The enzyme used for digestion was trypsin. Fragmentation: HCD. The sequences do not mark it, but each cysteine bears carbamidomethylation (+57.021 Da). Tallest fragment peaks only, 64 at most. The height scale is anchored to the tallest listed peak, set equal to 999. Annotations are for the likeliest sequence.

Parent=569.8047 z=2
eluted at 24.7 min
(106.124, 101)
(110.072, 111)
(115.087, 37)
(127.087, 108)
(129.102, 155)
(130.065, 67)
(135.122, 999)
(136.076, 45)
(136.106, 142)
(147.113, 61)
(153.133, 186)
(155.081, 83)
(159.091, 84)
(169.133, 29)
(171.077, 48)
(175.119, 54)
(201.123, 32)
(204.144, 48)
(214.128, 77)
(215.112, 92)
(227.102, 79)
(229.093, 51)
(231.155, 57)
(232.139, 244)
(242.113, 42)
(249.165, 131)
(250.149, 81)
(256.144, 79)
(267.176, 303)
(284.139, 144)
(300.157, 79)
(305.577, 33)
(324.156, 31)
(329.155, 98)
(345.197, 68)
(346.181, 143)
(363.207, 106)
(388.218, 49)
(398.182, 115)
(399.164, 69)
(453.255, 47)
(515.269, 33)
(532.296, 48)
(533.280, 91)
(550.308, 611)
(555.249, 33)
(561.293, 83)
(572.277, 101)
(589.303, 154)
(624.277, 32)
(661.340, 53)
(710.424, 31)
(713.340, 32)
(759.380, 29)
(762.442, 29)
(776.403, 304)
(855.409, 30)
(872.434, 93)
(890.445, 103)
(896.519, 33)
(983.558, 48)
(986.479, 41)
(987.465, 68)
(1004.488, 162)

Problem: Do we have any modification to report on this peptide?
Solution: Yes. The peptide carries the following: a heavy SILAC label on K1 and a heavy SILAC label on K9.

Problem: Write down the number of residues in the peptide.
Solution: Residues: 9.

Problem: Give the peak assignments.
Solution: 153.133 [y1 +K(+6.02)], 267.176 [y2 +N], 453.255 [y3 +W], 550.308 [y4 +P], 776.403 [y6 +PE], 890.445 [y7 +N], 1004.488 [y8 +N], 249.165 [b2 +K(+6.02)N], 363.207 [b3 +N], 589.303 [b5 +PE], 872.434 [b7 +PW], 986.479 [b8 +N], 135.122 [y1-H2O], 136.106 [y1-NH3], 250.149 [y2-NH3], 532.296 [y4-H2O], 533.280 [y4-NH3], 661.340 [y5-H2O], 759.380 [y6-NH3], 987.465 [y8-NH3], 231.155 [b2-H2O], 232.139 [b2-NH3], 345.197 [b3-H2O], 346.181 [b3-NH3], 572.277 [b5-NH3], 855.409 [b7-NH3], 561.293 [parent-NH3++], 227.102 [int. PE], 229.093 [int. NN], 256.144 [int. PW-CO], 284.139 [int. PW], 324.156 [int. PEP], 398.182 [int. PWN], 624.277 [int. PEPWN], 159.091 [imm W]

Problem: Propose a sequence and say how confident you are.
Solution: {"K(+6.02)NNPEPWNK(+6.02)": "near certain"}

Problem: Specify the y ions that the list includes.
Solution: y1, y2, y3, y4, y6, y7 and y8.